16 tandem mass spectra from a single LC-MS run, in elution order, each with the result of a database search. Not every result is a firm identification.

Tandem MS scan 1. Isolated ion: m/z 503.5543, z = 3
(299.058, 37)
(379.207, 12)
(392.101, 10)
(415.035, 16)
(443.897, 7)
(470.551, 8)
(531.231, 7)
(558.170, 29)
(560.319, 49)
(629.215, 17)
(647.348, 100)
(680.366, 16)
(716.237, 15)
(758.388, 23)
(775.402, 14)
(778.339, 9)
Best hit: SHS(ph)PSASQSGSQLR (prob. 70%); or S(ph)HSPSASQSGSQLR (prob. 20%)
The peaks do not settle the modification site.
Protein match: LIM domain only protein 7 (LMO7, Q8WWI1); Precursor neutral mass: 1507.641 Da
Ions assigned for the first candidate:
y6 647.348
y5 560.319
b5-H2O 558.170
y7-NH3 758.388
b6-H2O 629.215
b7-H2O 716.237
y7 775.402
y7-H2O++ 379.207
b3 392.101

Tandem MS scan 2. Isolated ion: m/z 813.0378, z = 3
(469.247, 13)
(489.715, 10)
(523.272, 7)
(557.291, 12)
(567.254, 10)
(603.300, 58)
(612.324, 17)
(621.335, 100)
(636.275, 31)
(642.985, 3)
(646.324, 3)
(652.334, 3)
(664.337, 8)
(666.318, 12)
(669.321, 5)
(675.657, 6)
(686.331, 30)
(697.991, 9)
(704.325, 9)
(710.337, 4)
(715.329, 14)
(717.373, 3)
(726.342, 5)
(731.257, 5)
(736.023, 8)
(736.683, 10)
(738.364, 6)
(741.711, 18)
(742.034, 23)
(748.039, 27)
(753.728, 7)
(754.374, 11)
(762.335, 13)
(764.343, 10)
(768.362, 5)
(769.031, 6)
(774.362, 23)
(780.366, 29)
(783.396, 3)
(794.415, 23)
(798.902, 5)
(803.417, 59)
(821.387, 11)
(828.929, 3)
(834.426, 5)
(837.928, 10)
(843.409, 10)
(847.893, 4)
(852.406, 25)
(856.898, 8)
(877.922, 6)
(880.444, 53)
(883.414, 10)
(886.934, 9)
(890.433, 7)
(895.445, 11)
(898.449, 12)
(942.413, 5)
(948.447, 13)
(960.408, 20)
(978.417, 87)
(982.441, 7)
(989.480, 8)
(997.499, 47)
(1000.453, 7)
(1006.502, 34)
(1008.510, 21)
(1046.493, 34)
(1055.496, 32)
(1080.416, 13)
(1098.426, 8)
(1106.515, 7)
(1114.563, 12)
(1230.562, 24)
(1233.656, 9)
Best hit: TKPTQAAGPSS(ph)PQKPPT(ph)PEETK (prob. 65%); or TKPTQAAGPS(ph)SPQKPPT(ph)PEETK (prob. 20%)
The peaks do not settle the modification site.
Protein match: DNA repair protein XRCC1 (XRCC1, P18887); Precursor neutral mass: 2436.092 Da
Ions assigned for the first candidate:
y8 978.417
y5 603.300
y8-H3PO4 880.444
b20-H3PO4++ 1046.493
y20-H3PO4++ 1055.496
y6-H3PO4 686.331
b11-H3PO4 1008.510
y8-H2O 960.408
y11++ 666.318
y15-H3PO4++ 821.387
y8++ 489.715
y11-H3PO4 1233.656
y16-H3PO4++ 856.898
y9 1106.515
y7-H3PO4 783.396

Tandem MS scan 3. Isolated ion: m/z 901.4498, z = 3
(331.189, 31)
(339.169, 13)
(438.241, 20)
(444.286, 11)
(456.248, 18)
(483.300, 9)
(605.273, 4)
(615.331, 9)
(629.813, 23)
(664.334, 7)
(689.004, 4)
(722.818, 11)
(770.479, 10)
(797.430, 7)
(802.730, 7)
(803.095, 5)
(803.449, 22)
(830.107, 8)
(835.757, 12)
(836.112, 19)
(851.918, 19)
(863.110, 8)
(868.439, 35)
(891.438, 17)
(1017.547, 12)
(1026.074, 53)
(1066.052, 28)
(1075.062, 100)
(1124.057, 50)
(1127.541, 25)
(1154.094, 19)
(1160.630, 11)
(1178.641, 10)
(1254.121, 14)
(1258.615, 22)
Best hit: VPTSAPSLGKPNKS(ph)PHSS(ph)PTKLPSK (prob. 55%); or VPTSAPSLGKPNKS(ph)PHS(ph)SPTKLPSK (prob. 20%)
The peaks do not settle the modification site.
Precursor neutral mass: 2701.328 Da
Ions assigned for the first candidate:
y20-H3PO4++ 1075.062
y20++ 1124.057
y11++ 629.813
y11 1258.615
b5-H2O 438.241
y22-H3PO4++ 1154.094
b5 456.248
y4 444.286
y11-H3PO4 1160.630
y7 770.479
y12-H3PO4++ 664.334

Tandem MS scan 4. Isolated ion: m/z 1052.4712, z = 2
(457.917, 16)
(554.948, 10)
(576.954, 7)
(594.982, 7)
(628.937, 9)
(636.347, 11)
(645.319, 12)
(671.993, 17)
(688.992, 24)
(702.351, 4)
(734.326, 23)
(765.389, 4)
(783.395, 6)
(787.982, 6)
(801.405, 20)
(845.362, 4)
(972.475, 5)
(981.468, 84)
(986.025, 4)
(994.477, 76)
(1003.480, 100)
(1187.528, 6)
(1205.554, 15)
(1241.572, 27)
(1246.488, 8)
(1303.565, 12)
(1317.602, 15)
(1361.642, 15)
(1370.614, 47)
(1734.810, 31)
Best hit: KSSEGGVGVGPGGGDEPPTS(ph)PR (prob. 80%); or KSSEGGVGVGPGGGDEPPT(ph)SPR (prob. 10%)
The peaks do not settle the modification site.
Protein match: Insulin receptor substrate 2 (IRS2, Q9Y4H2); Precursor neutral mass: 2102.928 Da
Ions assigned for the first candidate:
parent-H3PO4++ 1003.480
b12-H2O 994.477
b16 1370.614
b20-H3PO4 1734.810
b15 1241.572
y6 734.326
b9 801.405
y13-H3PO4 1205.554
y15-H3PO4 1361.642
b7 645.319
y6-H3PO4 636.347
y12 1246.488
b9-H2O 783.395
b8 702.351
y7-H3PO4 765.389
y7-H2O 845.362

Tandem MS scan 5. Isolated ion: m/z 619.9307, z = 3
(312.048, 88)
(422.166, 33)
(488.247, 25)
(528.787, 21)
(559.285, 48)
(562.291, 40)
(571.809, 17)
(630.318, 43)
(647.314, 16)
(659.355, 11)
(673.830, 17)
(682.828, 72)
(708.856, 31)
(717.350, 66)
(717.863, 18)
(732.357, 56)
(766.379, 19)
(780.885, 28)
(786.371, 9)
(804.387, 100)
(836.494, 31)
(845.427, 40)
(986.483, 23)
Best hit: T(ph)PVASTHS(ph)ISSAATPDR (prob. 35%); or T(ph)PVAS(ph)THSISSAATPDR (prob. 20%); or TPVAS(ph)THS(ph)ISSAATPDR (prob. 15%); or T(ph)PVAST(ph)HSISSAATPDR (prob. 10%)
The peaks do not settle the modification site.
Protein match: MAP/microtubule affinity-regulating kinase 3 (MARK3, P27448); Precursor neutral mass: 1856.770 Da
Ions assigned for the first candidate:
y8 804.387
y7 717.350
y5 559.285
y6 630.318
y4 488.247
y8-H2O 786.371

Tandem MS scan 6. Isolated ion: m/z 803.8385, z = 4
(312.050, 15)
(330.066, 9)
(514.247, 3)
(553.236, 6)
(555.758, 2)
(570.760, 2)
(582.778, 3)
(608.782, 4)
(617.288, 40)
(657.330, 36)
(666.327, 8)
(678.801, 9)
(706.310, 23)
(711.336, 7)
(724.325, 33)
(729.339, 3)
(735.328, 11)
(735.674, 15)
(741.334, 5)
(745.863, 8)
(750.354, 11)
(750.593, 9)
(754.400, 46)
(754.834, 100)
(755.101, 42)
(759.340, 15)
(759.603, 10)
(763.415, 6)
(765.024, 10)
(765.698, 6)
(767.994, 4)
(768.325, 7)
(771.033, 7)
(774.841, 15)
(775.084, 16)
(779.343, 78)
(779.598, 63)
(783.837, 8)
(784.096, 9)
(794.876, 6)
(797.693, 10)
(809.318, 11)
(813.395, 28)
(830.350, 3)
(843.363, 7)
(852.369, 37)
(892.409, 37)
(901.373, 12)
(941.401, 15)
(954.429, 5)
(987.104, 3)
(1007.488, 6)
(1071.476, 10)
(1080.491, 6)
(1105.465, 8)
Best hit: RPPEEDFRHS(ph)PEEDFRQS(ph)PQEHFR (prob. 90%)
Theoretical neutral mass: 3211.3299 Da; Error: -1.5 ppm; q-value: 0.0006; Protein match: RNA-binding protein 12B (RBM12B, Q8IXT5); Precursor neutral mass: 3211.325 Da
Ions assigned:
y11-H2O++ 754.834
b12++ 779.343
b10-H3PO4++ 617.288
b14-H3PO4++ 852.369
y14-H3PO4++ 892.409
y10-H3PO4++ 657.330
b6 724.325
y6 813.395
y10++ 706.310
y14++ 941.401
b14++ 901.373
b13-H3PO4++ 794.876
b8++ 514.247
b9++ 582.778
y18+++ 830.350

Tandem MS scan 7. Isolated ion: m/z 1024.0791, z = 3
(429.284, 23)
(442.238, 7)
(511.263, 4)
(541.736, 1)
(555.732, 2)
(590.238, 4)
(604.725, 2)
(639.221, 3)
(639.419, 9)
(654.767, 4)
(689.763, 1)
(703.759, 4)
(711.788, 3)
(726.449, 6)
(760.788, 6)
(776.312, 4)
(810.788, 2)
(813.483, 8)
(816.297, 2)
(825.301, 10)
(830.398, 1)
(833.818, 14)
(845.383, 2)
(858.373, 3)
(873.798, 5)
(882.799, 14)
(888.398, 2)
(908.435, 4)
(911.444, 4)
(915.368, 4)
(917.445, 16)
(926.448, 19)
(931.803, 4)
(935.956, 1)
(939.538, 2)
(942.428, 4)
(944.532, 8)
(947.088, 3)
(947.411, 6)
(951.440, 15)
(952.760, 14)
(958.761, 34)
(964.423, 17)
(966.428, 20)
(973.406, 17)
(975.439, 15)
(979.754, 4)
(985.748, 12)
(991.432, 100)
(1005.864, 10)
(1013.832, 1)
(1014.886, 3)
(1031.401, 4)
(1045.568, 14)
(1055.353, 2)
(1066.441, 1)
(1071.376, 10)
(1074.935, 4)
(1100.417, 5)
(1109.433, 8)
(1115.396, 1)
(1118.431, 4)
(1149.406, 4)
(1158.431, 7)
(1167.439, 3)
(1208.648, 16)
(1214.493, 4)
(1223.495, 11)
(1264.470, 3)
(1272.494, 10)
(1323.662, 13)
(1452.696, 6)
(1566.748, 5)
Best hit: GRLDS(ph)SEMDHS(ph)ENEDYTMSSPLPGKK (prob. 75%); or GRLDSS(ph)EMDHS(ph)ENEDYTMSSPLPGKK (prob. 20%)
The peaks do not settle the modification site.
Protein match: Sister chromatid cohesion protein PDS5 homolog B (PDS5B, Q9NTI5); Precursor neutral mass: 3069.215 Da
Ions assigned for the first candidate:
parent-H3PO4+++ 991.432
y4 429.284
b9-H3PO4 973.406
y11 1208.648
y17-H3PO4++ 951.440
y10 1045.568
b15-H3PO4++ 882.799
y12 1323.662
b7 825.301
b9 1071.376
b22-H3PO4++ 1272.494
y6 639.419
y9 944.532
y8 813.483
b4 442.238
y7 726.449
y13 1452.696
b13-H3PO4++ 760.788
y14 1566.748
b15++ 931.803
b5-H3PO4 511.263
b12-H3PO4++ 703.759
b17-H3PO4++ 1014.886
b20-H3PO4++ 1167.439
b8-H3PO4 858.373
b10++ 604.725
b10-H3PO4++ 555.732
b17-NH3++ 1055.353

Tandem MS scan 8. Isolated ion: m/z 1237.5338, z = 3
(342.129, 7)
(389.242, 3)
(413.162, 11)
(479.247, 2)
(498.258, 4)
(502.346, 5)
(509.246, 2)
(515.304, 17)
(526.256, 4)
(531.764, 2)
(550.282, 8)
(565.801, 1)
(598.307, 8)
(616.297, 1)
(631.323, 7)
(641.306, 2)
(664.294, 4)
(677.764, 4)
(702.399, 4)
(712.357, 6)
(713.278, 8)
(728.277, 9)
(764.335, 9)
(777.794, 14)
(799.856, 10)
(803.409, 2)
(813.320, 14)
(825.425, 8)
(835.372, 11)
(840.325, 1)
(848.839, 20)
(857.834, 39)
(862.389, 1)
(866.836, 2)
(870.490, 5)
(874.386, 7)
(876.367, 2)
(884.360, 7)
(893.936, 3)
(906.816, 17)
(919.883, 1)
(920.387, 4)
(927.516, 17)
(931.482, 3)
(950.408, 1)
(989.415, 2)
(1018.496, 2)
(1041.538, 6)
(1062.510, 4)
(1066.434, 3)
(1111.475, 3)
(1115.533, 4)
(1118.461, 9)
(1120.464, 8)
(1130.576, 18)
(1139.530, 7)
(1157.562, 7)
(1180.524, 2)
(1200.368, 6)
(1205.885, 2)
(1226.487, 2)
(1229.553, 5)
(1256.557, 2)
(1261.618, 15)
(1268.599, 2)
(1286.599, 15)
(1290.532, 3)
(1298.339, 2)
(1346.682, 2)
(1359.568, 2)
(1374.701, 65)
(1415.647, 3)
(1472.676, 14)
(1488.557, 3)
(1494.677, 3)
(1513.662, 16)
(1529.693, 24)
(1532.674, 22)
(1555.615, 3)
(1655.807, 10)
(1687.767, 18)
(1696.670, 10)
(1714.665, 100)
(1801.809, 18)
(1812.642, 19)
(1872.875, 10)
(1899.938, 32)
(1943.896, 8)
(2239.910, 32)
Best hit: RPQFS(ph)PTGDC(cam)QAEAAAAANGTGGEEDDGPAAELLEK (prob. 95%); or RPQFSPT(ph)GDC(cam)QAEAAAAANGTGGEEDDGPAAELLEK (prob. 5%)
The peaks do not settle the modification site.
Theoretical neutral mass: 3709.5839 Da; Error: -1.2 ppm; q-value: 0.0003; Protein match: HEAT repeat-containing protein 3 (HEATR3, Q7Z4Q2); Precursor neutral mass: 3709.580 Da
Ions assigned for the first candidate:
y15 1529.693
b15++ 848.839
y18 1801.809
y17 1687.767
y9 927.516
y12 1286.599
y14 1472.676
b13++ 777.794
b14++ 813.320
b16-H3PO4++ 835.372
b15 1696.670
y19 1872.875
b15-H3PO4++ 799.856
b14-H3PO4++ 764.335
b12++ 713.278
b5-H3PO4 598.307
y20 1943.896
b16++ 884.360
y11 1157.562
y8 870.490
b12-H3PO4++ 664.294
b11++ 677.764
y6 702.399
y3 389.242
y13 1415.647
b9 1066.434
y12-H2O 1268.599
b7-H2O 876.367
b11-H3PO4 1256.557
b17++ 919.883
b15-NH3++ 840.325

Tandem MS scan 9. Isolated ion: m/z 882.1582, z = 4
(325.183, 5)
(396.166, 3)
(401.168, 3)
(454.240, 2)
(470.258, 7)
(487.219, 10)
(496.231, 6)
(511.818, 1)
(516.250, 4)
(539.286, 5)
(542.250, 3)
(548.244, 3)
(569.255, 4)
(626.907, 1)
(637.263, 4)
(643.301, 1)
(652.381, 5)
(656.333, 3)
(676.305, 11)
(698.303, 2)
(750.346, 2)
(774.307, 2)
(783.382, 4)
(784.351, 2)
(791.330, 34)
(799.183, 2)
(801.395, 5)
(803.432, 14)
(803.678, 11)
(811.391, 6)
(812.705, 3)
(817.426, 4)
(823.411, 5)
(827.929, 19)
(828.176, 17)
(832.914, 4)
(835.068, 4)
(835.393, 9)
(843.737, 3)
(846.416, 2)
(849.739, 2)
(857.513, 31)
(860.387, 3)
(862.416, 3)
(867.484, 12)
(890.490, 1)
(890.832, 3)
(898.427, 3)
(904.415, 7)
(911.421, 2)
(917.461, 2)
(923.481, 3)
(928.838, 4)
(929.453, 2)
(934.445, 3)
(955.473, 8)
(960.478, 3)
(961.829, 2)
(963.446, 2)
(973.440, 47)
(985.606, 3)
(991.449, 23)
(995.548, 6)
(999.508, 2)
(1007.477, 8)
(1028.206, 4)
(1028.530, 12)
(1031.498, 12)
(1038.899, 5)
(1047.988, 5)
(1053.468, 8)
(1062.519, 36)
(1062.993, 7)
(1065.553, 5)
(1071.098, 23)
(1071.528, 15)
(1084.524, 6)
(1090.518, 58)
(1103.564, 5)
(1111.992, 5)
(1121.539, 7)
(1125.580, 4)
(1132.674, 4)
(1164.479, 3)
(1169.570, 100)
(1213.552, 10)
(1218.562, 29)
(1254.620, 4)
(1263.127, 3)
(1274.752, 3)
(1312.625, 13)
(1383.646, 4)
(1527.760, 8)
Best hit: REDFQDISVPVQEDELSKVEESSEIS(ph)PEPK (prob. 99%)
Theoretical neutral mass: 3524.6083 Da; Error: -1.3 ppm; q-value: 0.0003; Protein match: Ubiquitin carboxyl-terminal hydrolase 1 (USP1, O94782); Precursor neutral mass: 3524.604 Da
Ions assigned:
b10-H2O 1169.570
b9 1090.518
b8-H2O 973.440
a9 1062.519
b6 791.330
y21++ 1218.562
b8 991.449
y19-H3PO4++ 1071.528
y12-H3PO4 1312.625
b5 676.305
y11-H3PO4 1213.552
b8-H2O++ 487.219
y18-H3PO4++ 1007.477
y14-H3PO4 1527.760
y9-H3PO4 955.473
y9 1053.468
y4 470.258
b7 904.415
y10-H3PO4 1084.524
b8++ 496.231
y19-NH3++ 1111.992
y5-H3PO4 539.286
internal PVQED 569.255
y5 637.263
y16++ 934.445
b6++ 396.166
y10-H2O 1164.479
b4 548.244
y21+++ 812.705
y6 750.346
internal PVQEDE 698.303
b6-NH3 774.307

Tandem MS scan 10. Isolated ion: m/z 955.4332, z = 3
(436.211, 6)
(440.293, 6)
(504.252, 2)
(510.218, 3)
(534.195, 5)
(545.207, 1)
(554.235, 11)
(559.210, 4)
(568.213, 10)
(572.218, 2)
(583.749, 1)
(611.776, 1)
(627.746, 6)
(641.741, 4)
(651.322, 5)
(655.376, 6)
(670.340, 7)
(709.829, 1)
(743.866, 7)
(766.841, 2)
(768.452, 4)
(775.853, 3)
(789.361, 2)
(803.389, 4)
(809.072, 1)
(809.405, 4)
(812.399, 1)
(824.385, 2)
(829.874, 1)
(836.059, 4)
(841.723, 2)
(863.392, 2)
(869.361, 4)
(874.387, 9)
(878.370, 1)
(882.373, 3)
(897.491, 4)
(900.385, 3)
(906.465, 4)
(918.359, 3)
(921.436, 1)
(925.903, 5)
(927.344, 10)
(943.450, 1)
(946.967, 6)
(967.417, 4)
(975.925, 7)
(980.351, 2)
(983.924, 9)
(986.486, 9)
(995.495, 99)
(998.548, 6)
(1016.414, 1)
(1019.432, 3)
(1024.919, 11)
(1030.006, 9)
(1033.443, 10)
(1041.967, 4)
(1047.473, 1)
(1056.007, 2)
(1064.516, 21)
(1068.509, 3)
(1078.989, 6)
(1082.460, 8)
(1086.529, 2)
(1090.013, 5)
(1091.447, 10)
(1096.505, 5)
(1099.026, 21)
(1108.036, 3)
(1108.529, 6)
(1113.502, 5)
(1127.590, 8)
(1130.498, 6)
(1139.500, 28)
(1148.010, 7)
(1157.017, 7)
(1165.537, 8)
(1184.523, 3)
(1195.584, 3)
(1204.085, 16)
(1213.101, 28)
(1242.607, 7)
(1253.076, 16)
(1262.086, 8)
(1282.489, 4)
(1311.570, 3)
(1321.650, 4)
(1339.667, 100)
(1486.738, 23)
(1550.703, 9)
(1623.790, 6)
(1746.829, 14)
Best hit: GSVPLSS(ph)S(ph)PPATHFPDETEITNPVPK (prob. 85%); or GSVPLS(ph)SS(ph)PPATHFPDETEITNPVPK (prob. 15%)
The peaks do not settle the modification site.
Theoretical neutral mass: 2863.2718 Da; Error: +2.1 ppm; Protein match: DNA topoisomerase 2-alpha (TOP2A, P11388); Precursor neutral mass: 2863.278 Da
Ions assigned for the first candidate:
y12 1339.667
y18++ 995.495
y13 1486.738
y18-H2O++ 986.486
y23+++ 874.387
y19-H3PO4++ 1030.006
b24-H3PO4++ 1262.086
y10 1127.590
y12++ 670.340
y13++ 743.866
y21-H3PO4++ 1157.017
y11 1242.607
y19++ 1078.989
y17++ 946.967
y14 1623.790
y4 440.293
y6 655.376
y9 998.548
y20-H3PO4++ 1113.502
internal PPATHF 651.322
y8 897.491
b16++ 869.361
y12-H2O 1321.650
y7 768.452
y14-H2O++ 803.389
internal PPATH 504.252
internal PDETE 572.218
y14++ 812.399

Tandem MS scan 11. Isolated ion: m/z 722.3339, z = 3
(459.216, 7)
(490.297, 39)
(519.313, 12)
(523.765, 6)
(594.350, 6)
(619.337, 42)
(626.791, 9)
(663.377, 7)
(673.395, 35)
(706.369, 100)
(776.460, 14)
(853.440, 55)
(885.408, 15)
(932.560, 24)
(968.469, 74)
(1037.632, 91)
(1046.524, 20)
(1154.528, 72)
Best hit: IEIESFYEGEDFSETLTR (prob. 90%)
Theoretical neutral mass: 2163.9848 Da; Error: -2.3 ppm; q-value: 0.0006; Protein match: Endoplasmic reticulum chaperone BiP (HSPA5, P11021); Precursor neutral mass: 2163.980 Da
Ions assigned:
y6 706.369
y8 968.469
y10 1154.528
y7 853.440
y5 619.337
y4 490.297

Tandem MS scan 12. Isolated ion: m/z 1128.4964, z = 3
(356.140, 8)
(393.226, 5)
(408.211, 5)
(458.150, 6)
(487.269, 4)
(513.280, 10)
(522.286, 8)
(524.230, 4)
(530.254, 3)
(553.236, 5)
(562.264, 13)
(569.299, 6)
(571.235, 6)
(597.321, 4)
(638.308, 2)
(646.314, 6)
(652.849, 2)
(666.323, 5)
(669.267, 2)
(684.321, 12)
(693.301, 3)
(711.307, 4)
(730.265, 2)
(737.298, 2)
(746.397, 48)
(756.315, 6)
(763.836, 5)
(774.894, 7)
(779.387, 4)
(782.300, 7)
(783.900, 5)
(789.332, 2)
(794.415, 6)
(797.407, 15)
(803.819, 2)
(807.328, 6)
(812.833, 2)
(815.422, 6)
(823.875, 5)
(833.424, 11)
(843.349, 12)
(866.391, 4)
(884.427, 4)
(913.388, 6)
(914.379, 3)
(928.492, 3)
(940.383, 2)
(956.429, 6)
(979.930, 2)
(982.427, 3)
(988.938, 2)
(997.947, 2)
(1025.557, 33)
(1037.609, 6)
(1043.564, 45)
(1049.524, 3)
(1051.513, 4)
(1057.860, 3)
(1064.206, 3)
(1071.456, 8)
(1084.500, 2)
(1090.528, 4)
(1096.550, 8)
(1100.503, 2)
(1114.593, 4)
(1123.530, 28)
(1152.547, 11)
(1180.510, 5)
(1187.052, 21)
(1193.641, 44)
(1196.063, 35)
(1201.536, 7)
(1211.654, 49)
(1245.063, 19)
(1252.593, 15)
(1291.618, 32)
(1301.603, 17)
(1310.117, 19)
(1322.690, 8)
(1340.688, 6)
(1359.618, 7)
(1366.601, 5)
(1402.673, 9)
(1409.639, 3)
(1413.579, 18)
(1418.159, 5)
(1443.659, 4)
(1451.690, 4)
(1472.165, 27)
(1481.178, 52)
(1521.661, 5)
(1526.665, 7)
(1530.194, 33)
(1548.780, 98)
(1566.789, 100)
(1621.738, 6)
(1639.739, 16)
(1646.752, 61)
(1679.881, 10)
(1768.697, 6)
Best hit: LLGS(ph)SEDLSSDSESHLPEEPAPLS(ph)PQQAFR (prob. 85%); or LLGSS(ph)EDLSSDSESHLPEEPAPLS(ph)PQQAFR (prob. 15%)
The peaks do not settle the modification site.
Theoretical neutral mass: 3382.4643 Da; Error: +0.9 ppm; Protein match: TBC1 domain family member 1 (TBC1D1, Q86TI0); Precursor neutral mass: 3382.467 Da
Ions assigned for the first candidate:
y14-H3PO4 1548.780
y14 1646.752
y6 746.397
y11-H3PO4 1193.641
y22-H3PO4++ 1196.063
y9-H3PO4 1025.557
y28-H3PO4++ 1530.194
y11 1291.618
y9 1123.530
b23-H3PO4++ 1187.052
y24-H3PO4++ 1310.117
y22++ 1245.063
y23++ 1301.603
b16-H3PO4 1639.739
y23-H3PO4++ 1252.593
b8-H3PO4 797.407
y9++ 562.264
b7-H3PO4 684.321
y21-H3PO4++ 1152.547
y9-H3PO4++ 513.280
y12-H2O 1402.673
y12-H3PO4 1322.690
b7 782.300
y14-H3PO4++ 774.894
b15-H3PO4 1526.665
y21++ 1201.536
y11++ 646.314
y7 913.388
b6-H3PO4 569.299
y7-H3PO4 815.422
y14++ 823.875
y3 393.226
b15-H3PO4++ 763.836
y26-H3PO4++ 1418.159
y7-H3PO4++ 408.211
y11-H3PO4++ 597.321
y19-H3PO4++ 1051.513
b9-H3PO4 884.427
y8-H3PO4 928.492
b9 982.427
y19++ 1100.503
b19-H3PO4++ 997.947
b15-H2O++ 803.819
b15++ 812.833

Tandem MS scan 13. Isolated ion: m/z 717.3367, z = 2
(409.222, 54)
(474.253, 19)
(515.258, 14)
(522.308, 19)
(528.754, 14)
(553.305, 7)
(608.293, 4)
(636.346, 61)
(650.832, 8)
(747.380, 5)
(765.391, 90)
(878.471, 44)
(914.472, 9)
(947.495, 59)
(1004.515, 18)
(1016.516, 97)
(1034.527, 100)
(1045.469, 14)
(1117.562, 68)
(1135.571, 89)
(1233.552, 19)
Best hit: SLTSS(ph)LENIFSR (prob. 99%)
Theoretical neutral mass: 1432.6599 Da; Error: -0.8 ppm; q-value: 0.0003; Protein match: TBC1 domain family member 4 (TBC1D4, O60343); Precursor neutral mass: 1432.659 Da
Ions assigned:
y9-H3PO4 1034.527
y6 765.391
y10-H3PO4 1135.571
y5 636.346
y8-H3PO4 947.495
y3 409.222
y7 878.471
y10 1233.552
y8-H3PO4++ 474.253
y4 522.308
y8 1045.469
y6-H2O 747.380

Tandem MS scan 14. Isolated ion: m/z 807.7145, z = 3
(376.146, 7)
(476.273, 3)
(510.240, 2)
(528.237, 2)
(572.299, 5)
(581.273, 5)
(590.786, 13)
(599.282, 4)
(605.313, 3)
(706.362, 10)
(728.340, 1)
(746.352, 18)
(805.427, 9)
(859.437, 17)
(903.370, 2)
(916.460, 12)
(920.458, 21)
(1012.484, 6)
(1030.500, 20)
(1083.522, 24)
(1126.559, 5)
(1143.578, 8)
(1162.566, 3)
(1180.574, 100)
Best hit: S(ph)PPYTAFLGNLPYDVTEESIK (prob. 55%); or SPPYT(ph)AFLGNLPYDVTEESIK (prob. 45%)
The peaks do not settle the modification site.
Protein match: Eukaryotic translation initiation factor 4B (EIF4B, P23588); Precursor neutral mass: 2420.122 Da
Ions assigned for the first candidate:
y10 1180.574
y9 1083.522
y8 920.458
y18++ 1030.500
b7-H3PO4 746.352
b8-H3PO4 859.437
y10++ 590.786
b9-H3PO4 916.460
y6 706.362
y7 805.427
b11-H3PO4 1143.578
b6-H3PO4 599.282
y10-H2O 1162.566
y4 476.273
y5 605.313
b5-H3PO4 528.237

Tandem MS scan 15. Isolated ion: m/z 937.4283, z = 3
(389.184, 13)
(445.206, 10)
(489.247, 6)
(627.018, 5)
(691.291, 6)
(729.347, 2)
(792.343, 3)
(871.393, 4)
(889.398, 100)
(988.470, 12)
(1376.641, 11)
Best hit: LLSYMGLDFNS(ph)LPYQVPTSDEGGAR (prob. 40%); or LLS(ph)YMGLDFNSLPYQVPTSDEGGAR (prob. 25%); or LLSY(ph)MGLDFNSLPYQVPTSDEGGAR (prob. 20%)
The peaks do not settle the modification site.
Protein match: Calcium-binding and coiled-coil domain-containing protein 2 (CALCOCO2, Q13137); Precursor neutral mass: 2809.263 Da
Ions assigned for the first candidate:
y9 889.398
internal PYQ 389.184
y10 988.470
y13 1376.641
y9++ 445.206
y7 691.291
y5 489.247
y9-H2O 871.393
y8 792.343

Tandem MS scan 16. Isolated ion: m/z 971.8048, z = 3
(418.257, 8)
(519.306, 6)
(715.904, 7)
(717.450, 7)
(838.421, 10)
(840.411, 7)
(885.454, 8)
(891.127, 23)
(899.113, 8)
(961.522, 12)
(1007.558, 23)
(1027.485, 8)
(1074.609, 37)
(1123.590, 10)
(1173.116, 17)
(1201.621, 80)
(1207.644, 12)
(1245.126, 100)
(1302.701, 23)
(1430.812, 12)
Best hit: GS(ph)SLSGTDDGAQEVVKDILEDVVTSAIK (prob. 60%); or GSS(ph)LSGTDDGAQEVVKDILEDVVTSAIK (prob. 30%)
The peaks do not settle the modification site.
Protein match: Brefeldin A-inhibited guanine nucleotide-exchange protein 2 (ARFGEF2, Q9Y6D5); Precursor neutral mass: 2912.393 Da
Ions assigned for the first candidate:
y24++ 1245.126
y23++ 1201.621
y10 1074.609
y19++ 1007.558
y12 1302.701
y22++ 1173.116
y9 961.522
y13 1430.812
y13++ 715.904
y7 717.450
y5 519.306

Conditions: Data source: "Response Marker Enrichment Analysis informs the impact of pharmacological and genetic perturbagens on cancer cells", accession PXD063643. Sample from Homo sapiens. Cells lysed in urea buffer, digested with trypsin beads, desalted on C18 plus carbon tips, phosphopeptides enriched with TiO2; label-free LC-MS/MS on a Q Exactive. Recorded for this sample: strain: P31/FUJ; material: acute myeloid leukaemia cell line cells; health: acute myeloid leukaemia; treatment: cytarabine; dose: 2 µM; time: 24 h; extract: phosphopeptide enrichment (TiO2). The peptides result from digestion with trypsin. Data were collected on Q Exactive.